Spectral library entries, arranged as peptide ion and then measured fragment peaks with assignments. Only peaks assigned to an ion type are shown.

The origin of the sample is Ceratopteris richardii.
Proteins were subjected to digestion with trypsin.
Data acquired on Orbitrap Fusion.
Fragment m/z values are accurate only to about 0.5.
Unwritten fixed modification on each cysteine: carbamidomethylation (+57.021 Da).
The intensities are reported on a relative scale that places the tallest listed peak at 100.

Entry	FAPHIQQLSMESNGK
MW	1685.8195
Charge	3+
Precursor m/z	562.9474
219.1; 10 [b2]
411.8; 16 [b7 2+]
459.4; 24 [b8-H2O 2+]
468.3; 42 [b8 2+]
502.9; 21 [b9-H2O 2+]
511.9; 29 [b9 2+]
534.2; 24 [y5]
535.2; 8 [y5 isotope]
641.8; 10 [b11 2+]
665.2; 59 [y6]
666.2; 25 [y6 isotope]
735.0; 100 [y13 2+]
752.3; 63 [y7]
753.3; 20 [y7 isotope]
770.9; 8 [b14 2+ or y14 2+]
822.4; 12 [b7]
865.3; 9 [y8]
Posterior probability: 0.99

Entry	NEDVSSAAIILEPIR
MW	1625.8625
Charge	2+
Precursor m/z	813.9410
385.2; 37 [y3]
514.3; 100 [y4]
515.3; 30 [y4 isotope]
627.4; 43 [y5]
628.4; 18 [y5 isotope]
740.5; 57 [y6]
741.4; 29 [y6 isotope]
774.4; 15 [b8]
804.9; 19 [precursor-H2O 2+]
853.5; 26 [y7]
854.5; 16 [y7 isotope]
887.5; 29 [b9]
888.4; 18 [b9 isotope]
924.6; 28 [y8]
925.6; 18 [y8 isotope]
982.5; 14 [b10-H2O]
983.6; 17 [b10-NH3]
995.6; 14 [y9]
1000.5; 37 [b10]
1001.4; 23 [b10 isotope]
1096.6; 21 [b11-NH3]
1113.6; 65 [b11]
1169.7; 29 [y11]
1170.6; 27 [y11 isotope]
1242.6; 33 [b12]
1243.6; 23 [b12 isotope]
Posterior probability: 0.99